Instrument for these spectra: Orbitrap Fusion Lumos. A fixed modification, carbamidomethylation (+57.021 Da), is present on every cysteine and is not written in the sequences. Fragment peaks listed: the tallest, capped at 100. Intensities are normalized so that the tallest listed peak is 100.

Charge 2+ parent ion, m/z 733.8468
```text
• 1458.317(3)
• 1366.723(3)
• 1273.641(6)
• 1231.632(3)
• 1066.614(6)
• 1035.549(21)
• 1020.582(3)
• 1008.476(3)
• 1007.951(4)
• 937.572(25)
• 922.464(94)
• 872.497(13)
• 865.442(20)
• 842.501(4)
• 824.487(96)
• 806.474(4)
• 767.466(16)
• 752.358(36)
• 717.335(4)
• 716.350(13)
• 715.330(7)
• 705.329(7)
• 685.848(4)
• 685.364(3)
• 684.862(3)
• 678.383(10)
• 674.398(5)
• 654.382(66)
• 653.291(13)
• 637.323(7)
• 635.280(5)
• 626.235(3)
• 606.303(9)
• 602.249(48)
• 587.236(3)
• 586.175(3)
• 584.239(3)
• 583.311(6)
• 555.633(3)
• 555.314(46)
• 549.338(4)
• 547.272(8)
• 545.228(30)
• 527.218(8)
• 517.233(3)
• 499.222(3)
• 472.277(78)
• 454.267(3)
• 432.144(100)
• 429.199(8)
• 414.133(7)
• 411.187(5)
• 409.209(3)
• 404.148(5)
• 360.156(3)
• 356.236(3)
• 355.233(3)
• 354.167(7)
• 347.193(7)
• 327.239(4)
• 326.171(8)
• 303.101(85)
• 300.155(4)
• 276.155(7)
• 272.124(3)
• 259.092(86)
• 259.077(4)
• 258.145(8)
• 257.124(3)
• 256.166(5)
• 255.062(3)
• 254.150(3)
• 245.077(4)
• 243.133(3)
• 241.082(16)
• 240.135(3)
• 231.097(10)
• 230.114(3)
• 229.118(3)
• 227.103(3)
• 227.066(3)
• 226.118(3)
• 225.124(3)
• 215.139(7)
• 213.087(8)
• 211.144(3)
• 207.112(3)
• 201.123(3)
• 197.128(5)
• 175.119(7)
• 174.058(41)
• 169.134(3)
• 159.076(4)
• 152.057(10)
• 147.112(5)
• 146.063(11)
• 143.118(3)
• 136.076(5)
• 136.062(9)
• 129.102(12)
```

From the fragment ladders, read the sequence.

Precursor (2+) at m/z 733.8468: neutral mass 1465.679 Da.

y ions: C-terminus first, starting mass water plus a proton (19.018):
y1 147.112: +128.094 = K
y2 276.155: +129.043 = E
y4 472.277: +196.122 = a mass that would fit P + V
y5 653.291: +181.014 = T(+79.97)
y6 752.358: +99.067 = V
y7 865.442: +113.084 = L/I
y8 922.464: +57.022 = G
y9 1035.549: +113.085 = L/I
The whole peptide (MH+) lies 431.14 above the last y ion, matching an unresolved gap

b series (read from the N-terminus; start 1.007, a proton):
b1 174.058: +173.051 = M with the terminal +42.01
b2 303.101: +129.043 = E
b3 432.144: +129.043 = E
b4 545.228: +113.084 = L/I
b5 602.249: +57.021 = G
b6 715.330: +113.081 = L/I

These singly charged ions give only part of the sequence: (+42.01)-MEELGLVT(+79.97)(196.122 Da)EK. Leu and Ile weigh the same, so both are written L.

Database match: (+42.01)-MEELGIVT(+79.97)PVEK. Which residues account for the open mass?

196.122 = PV (calculated 196.121)
The peptide's calculated mass is 1465.678 Da.

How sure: high
Assigned peaks:
- b3, 432.144
- y8-H3PO4, 824.487
- y8, 922.464
- EE internal, 259.092
- b2, 303.101
- y4, 472.277
- y6-H3PO4, 654.382
- b5, 602.249
- y5-H3PO4, 555.314
- b1, 174.058
- y6, 752.358
- b4, 545.228
- y9-H3PO4, 937.572
- y9, 1035.549
- y7, 865.442
- EE-H2O internal, 241.082
- y7-H3PO4, 767.466
- y5, 653.291
- y1-H2O, 129.102
- a1, 146.063
- EE-CO internal, 231.097
- y2-H2O, 258.145
- EELG internal, 429.199
- PVE internal, 326.171
- b4-H2O, 527.218
- EL-CO internal, 215.139
- b6, 715.330
- b3-H2O, 414.133
- y2, 276.155
- y10-H3PO4, 1066.614
- a3, 404.148
- PV internal, 197.128
- y5-H2O, 635.280
- y1, 147.112
- ELG internal, 300.155
- parent-H3PO4++ isotope, 685.364
- VE-CO internal, 201.123
- y4-H2O, 454.267
- a4, 517.233
- b5-H2O, 584.239
- EL internal, 243.133
- EL-H2O internal, 225.124
- PV-CO internal, 169.134
- VE internal, 229.118
- parent-H3PO4++, 684.862